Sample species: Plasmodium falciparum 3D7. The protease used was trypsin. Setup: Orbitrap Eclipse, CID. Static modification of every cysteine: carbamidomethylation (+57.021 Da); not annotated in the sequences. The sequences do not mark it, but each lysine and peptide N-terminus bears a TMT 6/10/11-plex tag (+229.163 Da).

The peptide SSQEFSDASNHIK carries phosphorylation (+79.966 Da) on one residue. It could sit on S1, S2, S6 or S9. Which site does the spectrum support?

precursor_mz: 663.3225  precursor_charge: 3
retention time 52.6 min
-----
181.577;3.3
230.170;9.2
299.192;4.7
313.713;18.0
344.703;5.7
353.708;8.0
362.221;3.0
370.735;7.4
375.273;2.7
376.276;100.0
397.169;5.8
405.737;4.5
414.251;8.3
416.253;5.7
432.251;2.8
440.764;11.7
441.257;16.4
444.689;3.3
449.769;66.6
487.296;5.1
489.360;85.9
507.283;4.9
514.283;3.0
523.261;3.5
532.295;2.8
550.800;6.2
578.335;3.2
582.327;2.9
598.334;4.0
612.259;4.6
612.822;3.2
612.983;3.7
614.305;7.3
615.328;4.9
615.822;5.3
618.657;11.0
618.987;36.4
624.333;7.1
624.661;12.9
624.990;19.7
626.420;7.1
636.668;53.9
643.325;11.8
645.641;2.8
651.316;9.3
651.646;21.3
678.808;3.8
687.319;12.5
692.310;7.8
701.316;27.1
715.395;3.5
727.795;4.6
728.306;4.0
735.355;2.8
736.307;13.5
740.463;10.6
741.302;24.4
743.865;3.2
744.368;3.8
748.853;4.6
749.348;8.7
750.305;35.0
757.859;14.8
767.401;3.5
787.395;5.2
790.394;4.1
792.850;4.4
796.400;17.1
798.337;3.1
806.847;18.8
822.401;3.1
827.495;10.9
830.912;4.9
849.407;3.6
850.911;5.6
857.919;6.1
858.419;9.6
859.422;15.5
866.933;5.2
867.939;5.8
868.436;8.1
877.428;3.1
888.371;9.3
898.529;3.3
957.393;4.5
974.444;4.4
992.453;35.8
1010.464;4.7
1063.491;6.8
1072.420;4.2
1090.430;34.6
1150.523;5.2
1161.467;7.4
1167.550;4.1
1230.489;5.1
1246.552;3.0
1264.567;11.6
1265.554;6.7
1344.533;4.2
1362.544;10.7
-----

The answer is S1, corresponding to S[Phospho]SQEFSDASNHIK. Agreement with b1+ at 397.169 and y12++ at 796.400 is found for S1 but not for S2. Compatible with y9++ at 624.333, y12++ at 796.400 and b5+ at 888.371: S1. Not compatible: S6. Localization to S1 is in line with y6++ at 449.769, y12++ at 796.400 and b7+ at 1090.430; localization to S9 is not.

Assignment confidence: 98%
Fragment assignments:
| m/z | ion |
|---|---|
| 230.170 | intact tag |
| 313.713 | y3++ |
| 362.221 | y4-NH3++ |
| 370.735 | y4++ |
| 376.276 | y1+ |
| 397.169 | b1+ |
| 405.737 | y5-NH3++ |
| 414.251 | y5++ |
| 440.764 | y6-H2O++ |
| 441.257 | y6-NH3++ |
| 449.769 | y6++ |
| 489.360 | y2+ |
| 507.283 | y7++ |
| 514.283 | b3-H3PO4+ |
| 550.800 | y8++ |
| 612.259 | b3+ |
| 615.328 | y9-H2O++ |
| 615.822 | y9-NH3++ |
| 624.333 | y9++ |
| 626.420 | y3+ |
| 643.325 | b4-H3PO4+ |
| 701.316 | b11-H3PO4++ |
| 740.463 | y4+ |
| 741.302 | b4+ |
| 744.368 | y11-NH3++ |
| 750.305 | b11++ |
| 757.859 | b12-H3PO4++ |
| 787.395 | y12-H2O++ |
| 790.394 | b5-H3PO4+ |
| 796.400 | y12++ |
| 798.337 | b12-NH3++ |
| 806.847 | b12++ |
| 827.495 | y5+ |
| 877.428 | b6-H3PO4+ |
| 888.371 | b5+ |
| 898.529 | y6+ |
| 957.393 | b6-H2O+ |
| 992.453 | b7-H3PO4+ |
| 1063.491 | b8-H3PO4+ |
| 1072.420 | b7-H2O+ |
| 1090.430 | b7+ |
| 1150.523 | b9-H3PO4+ |
| 1161.467 | b8+ |
| 1230.489 | b9-H2O+ |
| 1264.567 | b10-H3PO4+ |
| 1344.533 | b10-H2O+ |
| 1362.544 | b10+ |